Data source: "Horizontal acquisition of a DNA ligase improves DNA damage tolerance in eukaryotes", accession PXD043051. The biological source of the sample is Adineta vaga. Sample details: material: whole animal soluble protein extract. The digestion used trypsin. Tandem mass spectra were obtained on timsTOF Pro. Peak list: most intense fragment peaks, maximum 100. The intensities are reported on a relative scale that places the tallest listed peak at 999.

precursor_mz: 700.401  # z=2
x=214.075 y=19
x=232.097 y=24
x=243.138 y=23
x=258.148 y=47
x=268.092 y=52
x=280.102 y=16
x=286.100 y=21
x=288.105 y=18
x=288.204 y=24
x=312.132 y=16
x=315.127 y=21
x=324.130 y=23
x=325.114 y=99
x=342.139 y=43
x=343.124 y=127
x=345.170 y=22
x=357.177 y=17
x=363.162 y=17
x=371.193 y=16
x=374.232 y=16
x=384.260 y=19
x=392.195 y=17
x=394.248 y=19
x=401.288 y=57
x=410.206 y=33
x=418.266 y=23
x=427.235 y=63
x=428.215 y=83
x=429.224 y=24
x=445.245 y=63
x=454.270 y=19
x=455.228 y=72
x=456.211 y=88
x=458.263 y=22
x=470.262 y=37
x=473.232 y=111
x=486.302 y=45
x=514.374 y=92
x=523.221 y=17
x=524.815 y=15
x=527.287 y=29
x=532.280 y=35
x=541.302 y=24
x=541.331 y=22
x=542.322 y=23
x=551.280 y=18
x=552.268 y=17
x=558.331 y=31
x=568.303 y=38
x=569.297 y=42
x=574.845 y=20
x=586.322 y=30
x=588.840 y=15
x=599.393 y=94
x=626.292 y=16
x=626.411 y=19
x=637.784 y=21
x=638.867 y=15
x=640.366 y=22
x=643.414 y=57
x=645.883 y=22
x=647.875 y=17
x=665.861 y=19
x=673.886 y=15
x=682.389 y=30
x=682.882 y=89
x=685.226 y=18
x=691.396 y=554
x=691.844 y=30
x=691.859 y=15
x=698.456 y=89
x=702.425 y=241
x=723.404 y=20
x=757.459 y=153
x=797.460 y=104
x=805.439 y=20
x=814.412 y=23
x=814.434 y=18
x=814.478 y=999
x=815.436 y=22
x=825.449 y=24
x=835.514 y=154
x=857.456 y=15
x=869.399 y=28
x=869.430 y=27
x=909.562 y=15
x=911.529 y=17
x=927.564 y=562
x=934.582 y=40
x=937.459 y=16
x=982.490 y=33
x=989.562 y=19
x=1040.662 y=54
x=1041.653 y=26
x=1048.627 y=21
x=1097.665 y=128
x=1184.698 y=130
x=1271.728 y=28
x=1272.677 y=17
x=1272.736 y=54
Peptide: QSSGLIGNELLLR (0.99)
PTMs: none
Formula: C60H106N18O20
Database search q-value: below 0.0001
Peak assignments:
- 814.478: y7
- 927.564: y8
- 691.396: parent-H2O 2+
- 757.459: y6
- 1184.698: y11
- 1097.665: y10
- 343.124: b4-NH3
- 473.232: b5
- 797.460: y7-NH3
- 514.374: y4
- 456.211: b5-NH3
- 455.228: b5-H2O
- 445.245: a5
- 401.288: y3
- 643.414: y5
- 1040.662: y9
- 258.148: internal SGL
- 342.139: b4-H2O
- 569.297: b6-NH3
- 568.303: b6-H2O
- 470.262: internal NELL
- 982.490: b10-NH3
- 586.322: b6
- 1271.728: y12
- 869.399: b9-NH3
- 288.204: y2
- 286.100: b3-NH3
- 384.260: y3-NH3
- 357.177: internal NEL
- 909.562: y8-H2O